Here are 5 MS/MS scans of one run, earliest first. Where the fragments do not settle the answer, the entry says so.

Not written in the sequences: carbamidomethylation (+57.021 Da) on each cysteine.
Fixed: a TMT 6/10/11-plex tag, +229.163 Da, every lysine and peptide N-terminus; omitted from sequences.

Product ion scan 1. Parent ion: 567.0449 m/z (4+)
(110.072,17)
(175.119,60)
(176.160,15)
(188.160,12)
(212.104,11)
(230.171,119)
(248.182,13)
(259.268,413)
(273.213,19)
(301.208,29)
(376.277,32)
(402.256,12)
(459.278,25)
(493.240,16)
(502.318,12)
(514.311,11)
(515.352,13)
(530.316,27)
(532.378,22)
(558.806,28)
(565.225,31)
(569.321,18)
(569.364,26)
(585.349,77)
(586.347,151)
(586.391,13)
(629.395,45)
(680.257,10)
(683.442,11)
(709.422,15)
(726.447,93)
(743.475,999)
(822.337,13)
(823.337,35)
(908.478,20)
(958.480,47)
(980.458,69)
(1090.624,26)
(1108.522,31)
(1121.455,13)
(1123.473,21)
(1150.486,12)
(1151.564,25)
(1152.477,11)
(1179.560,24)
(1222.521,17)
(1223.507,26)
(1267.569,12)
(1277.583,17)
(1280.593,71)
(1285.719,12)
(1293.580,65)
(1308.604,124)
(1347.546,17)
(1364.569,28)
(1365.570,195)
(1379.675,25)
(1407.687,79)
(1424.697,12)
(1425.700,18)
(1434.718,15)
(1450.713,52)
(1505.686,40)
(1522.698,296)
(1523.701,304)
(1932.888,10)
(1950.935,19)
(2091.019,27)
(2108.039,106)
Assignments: 175.119 (y1 +R), 532.378 (y2 +K), 743.475 (y4 +PN), 1285.719 (y9), 301.208 (b1 +A), 402.256 (b2 +T), 459.278 (b3 +G), 530.316 (b4 +A), 980.458 (b8), 1108.522 (b9 +Q), 1179.560 (b10 +A), 1308.604 (b11 +E), 1522.698 (b13 +VD), 515.352 (y2-17), 629.395 (y3-17), 726.447 (y4-17), 569.321 (b5-18), 1505.686 (b13-17), 273.213 (a1), 502.318 (a4), 1151.564 (a10), 212.104 (internal PN), 569.364 (internal PNK), 230.171 (whole tag), 1523.701 (b13 M+1)
Candidate: ATGAGQQDQAEVDPNKR with a sodium ion in place of a proton (+21.982 Da) (unlocalised)
Confidence: fairly confident, 90%
Next best: -

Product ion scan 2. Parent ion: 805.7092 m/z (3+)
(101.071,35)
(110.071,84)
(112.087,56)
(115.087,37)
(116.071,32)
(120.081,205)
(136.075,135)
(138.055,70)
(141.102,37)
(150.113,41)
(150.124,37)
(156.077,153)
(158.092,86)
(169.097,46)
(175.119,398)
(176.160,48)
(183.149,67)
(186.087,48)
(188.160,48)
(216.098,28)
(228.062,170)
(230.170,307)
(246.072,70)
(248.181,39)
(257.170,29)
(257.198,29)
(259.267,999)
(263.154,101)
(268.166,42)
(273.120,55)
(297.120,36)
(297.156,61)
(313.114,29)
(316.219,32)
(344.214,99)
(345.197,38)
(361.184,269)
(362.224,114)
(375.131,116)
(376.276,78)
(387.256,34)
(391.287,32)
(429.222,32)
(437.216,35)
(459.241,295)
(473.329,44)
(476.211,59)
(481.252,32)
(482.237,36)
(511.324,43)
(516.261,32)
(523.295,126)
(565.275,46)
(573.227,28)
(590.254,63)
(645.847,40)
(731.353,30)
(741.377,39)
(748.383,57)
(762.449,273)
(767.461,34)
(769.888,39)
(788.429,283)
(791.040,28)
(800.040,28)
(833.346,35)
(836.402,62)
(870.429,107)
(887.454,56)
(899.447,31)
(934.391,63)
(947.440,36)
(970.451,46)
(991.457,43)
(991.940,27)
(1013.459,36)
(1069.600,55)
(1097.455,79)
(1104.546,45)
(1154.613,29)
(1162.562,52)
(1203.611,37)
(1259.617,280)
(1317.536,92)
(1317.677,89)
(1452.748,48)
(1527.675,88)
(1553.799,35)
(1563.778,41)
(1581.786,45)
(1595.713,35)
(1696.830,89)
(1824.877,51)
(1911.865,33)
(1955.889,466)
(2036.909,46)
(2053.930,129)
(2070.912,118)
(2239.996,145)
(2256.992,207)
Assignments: 175.119 (y1 +R), 361.184 (y3 +AD), 476.211 (y4 +D), 590.254 (y5 +N), 833.346 (y7 +NE), 934.391 (y8 +T), 1097.455 (y9 +Y), 1317.536 (y11 +GY), 1527.675 (y13 +PI), 1955.889 (y17), 345.197 (b1 +N(deam)), 459.241 (b2 +N), 516.261 (b3 +G), 731.353 (b5 +NT), 887.454 (b6 +R), 1154.613 (b9 +PIG), 1317.677 (b10 +Y), 1581.786 (b12 +YT), 1824.877 (b14 +NE), 2053.930 (b16 +ND), 2239.996 (b18 +AD), 158.092 (y1-17), 273.120 (y2-17), 573.227 (y5-17), 870.429 (b6-17), 1563.778 (b12-18), 2036.909 (b16-17), 1553.799 (a12), 268.166 (internal PIG), 429.222 (internal GNTR), 112.087 (imm R-17), 136.075 (imm Y), 230.170 (whole tag)
Candidate: N(deam)NGNTRPIGYYTNENDADR picked at isotope +1
Confidence: fairly confident, 90%
Next best: -
Explained intensity: 39%; Stretches of unproven order: N4-T5, P7-I8, N13-E14, A17-D18

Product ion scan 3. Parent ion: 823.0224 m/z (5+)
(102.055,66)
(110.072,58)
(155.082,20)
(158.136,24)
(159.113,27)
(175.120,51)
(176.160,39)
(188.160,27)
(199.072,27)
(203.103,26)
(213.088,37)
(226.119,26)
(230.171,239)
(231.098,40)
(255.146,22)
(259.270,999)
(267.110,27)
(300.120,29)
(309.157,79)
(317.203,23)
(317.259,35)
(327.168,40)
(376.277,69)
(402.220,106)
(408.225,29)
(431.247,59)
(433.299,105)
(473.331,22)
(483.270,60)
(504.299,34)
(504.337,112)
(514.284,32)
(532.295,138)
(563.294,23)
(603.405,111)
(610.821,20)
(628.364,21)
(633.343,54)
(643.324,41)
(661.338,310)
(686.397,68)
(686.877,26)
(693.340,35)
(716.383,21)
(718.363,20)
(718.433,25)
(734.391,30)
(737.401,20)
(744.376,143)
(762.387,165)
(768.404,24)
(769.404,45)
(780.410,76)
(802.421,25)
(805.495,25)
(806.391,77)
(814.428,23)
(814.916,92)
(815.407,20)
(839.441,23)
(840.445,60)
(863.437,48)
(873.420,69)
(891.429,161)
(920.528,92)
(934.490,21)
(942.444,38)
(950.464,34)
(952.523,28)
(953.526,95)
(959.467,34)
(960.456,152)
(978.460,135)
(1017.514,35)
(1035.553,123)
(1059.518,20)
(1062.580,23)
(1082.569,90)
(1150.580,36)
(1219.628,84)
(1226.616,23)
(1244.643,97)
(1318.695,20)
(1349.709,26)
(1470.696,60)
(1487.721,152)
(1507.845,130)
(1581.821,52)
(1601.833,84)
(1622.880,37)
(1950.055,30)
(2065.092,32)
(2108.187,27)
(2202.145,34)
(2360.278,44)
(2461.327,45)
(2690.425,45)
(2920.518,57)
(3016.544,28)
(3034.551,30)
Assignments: 376.277 (y1 +K), 433.299 (y2 +G), 504.337 (y3 +A), 603.405 (y4 +V), 718.433 (y5 +D), 920.528 (y7 +TT), 1035.553 (y8 +D), 1150.580 (y9 +N(deam)), 1507.845 (y10 +K), 1622.880 (y11 +N(deam)), 2360.278 (y15), 2461.327 (y16 +T), 2690.425 (y18 +TQ), 2920.518 (y20 +TE), 3034.551 (y21 +N), 317.203 (b1 +S), 431.247 (b2 +N), 532.295 (b3 +T), 661.338 (b4 +E), 762.387 (b5 +T), 891.429 (b6 +E), 978.460 (b7 +S), 3016.544 (y21-18), 1601.833 (y23-18(2+)), 514.284 (b3-18), 643.324 (b4-18), 744.376 (b5-18), 873.420 (b6-18), 960.456 (b7-18), 1059.518 (b8-18), 504.299 (a3), 633.343 (a4), 734.391 (a5), 863.437 (a6), 950.464 (a7), 203.103 (internal TT), 213.088 (internal TE-18), 231.098 (internal TE), 716.383 (internal NKEN(deam)), 102.055 (imm E), 110.072 (imm H), 230.171 (whole tag)
Candidate: SNTETESVNTETQTHNKEN(deam)KN(deam)DTTDVAGK
Confidence: tentative, 55%
Next best: SNTETESVNTETQTHN(deam)KENKN(deam)DTTDVAGK (doubtful, 25%); SNTETESVNTETQTHNKENKN(deam)DTTDVAGK picked at isotope +1 (doubtful, 15%)

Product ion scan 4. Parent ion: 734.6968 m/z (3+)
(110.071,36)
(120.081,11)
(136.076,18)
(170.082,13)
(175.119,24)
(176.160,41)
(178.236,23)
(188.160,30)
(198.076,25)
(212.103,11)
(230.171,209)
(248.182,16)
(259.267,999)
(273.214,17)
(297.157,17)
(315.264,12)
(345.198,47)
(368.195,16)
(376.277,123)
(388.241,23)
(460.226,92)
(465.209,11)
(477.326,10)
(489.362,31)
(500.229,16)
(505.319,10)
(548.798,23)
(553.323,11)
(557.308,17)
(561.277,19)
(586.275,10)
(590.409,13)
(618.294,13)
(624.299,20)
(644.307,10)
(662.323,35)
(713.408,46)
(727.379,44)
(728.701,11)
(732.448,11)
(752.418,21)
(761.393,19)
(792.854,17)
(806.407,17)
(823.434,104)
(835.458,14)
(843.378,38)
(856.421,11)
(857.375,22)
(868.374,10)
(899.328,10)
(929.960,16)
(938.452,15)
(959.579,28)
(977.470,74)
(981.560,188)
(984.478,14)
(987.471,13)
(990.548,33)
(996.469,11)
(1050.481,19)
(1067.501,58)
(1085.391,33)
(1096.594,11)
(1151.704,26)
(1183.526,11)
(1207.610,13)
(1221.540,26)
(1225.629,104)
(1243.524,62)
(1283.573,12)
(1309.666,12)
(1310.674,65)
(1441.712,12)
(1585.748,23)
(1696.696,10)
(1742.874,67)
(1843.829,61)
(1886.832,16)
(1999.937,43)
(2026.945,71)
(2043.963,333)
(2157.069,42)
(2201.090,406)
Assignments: 376.277 (y1 +K), 489.362 (y2 +L), 732.448 (y4 +NE), 959.579 (y6 +VQ), 1096.594 (y7 +D(na)), 548.798 (y7(2+)), 1225.629 (y8 +E), 1441.712 (y10 +TD), 1742.874 (y13 +TTV), 345.198 (b1 +D), 460.226 (b2 +D), 561.277 (b3 +T), 662.323 (b4 +T), 761.393 (b5 +V), 977.470 (b7 +TD), 1243.524 (b9 +ED(na)), 1207.610 (y8-18), 644.307 (b4-18), 1696.696 (b13-17), 728.701 (prec-18(3+)), 230.171 (whole tag)
Candidate: DDTTVTDEDVQNELK with a sodium ion in place of a proton (+21.982 Da) (unlocalised)
Confidence: fairly confident, 90%
Next best: -

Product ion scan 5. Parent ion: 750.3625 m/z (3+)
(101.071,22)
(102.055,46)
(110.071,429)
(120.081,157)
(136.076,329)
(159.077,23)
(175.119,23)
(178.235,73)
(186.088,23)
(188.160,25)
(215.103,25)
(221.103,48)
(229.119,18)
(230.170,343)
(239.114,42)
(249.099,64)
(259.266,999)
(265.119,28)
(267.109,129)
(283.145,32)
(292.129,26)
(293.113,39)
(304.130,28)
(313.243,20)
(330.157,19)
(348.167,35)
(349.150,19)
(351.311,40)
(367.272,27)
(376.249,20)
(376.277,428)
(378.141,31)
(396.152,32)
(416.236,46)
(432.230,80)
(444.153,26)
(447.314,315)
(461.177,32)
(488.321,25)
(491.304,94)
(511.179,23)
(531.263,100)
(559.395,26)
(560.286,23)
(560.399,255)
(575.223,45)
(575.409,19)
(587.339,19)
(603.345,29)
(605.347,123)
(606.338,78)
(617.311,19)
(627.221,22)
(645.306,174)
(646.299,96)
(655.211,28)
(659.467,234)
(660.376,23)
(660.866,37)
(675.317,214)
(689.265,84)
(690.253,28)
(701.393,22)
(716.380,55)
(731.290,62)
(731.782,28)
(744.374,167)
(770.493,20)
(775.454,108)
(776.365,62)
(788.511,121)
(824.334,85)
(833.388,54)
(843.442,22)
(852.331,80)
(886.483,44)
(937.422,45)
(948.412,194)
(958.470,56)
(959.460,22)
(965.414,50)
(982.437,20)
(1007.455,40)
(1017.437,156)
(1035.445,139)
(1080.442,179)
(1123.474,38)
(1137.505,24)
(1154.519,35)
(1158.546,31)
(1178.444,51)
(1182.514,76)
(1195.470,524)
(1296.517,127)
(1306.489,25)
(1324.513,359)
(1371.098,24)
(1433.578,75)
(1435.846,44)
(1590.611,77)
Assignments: 376.277 (y1 +K), 491.304 (y2 +D), 605.347 (y3 +N), 775.454 (y5 +GL), 432.230 (b2 +SD), 560.286 (b3 +Q), 675.317 (b4 +D), 776.365 (b5 +T), 833.388 (b6 +G), 948.412 (b7 +N(deam)), 1035.445 (b8 +S), 1182.514 (b9 +F), 587.339 (y3-18), 886.483 (y6-17), 1017.437 (b8-18), 1007.455 (a8), 1154.519 (a9), 349.150 (internal YQG), 101.071 (imm Q), 120.081 (imm F), 136.076 (imm Y), 230.170 (whole tag)
Candidate: SDQDTGN(deam)SFYQGLNDK picked at isotope +1
Confidence: fairly confident, 90%
Next best: -
Explained intensity: 30%; Stretches of unproven order: S1-D2, Y10-Q11, G12-L13

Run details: In terms of species, the sample is from Bacillus subtilis PY79. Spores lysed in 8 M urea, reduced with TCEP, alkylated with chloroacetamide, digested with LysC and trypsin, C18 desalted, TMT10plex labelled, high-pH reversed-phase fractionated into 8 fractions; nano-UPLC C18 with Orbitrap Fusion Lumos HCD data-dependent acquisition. Proteins were cut into peptides with trypsin.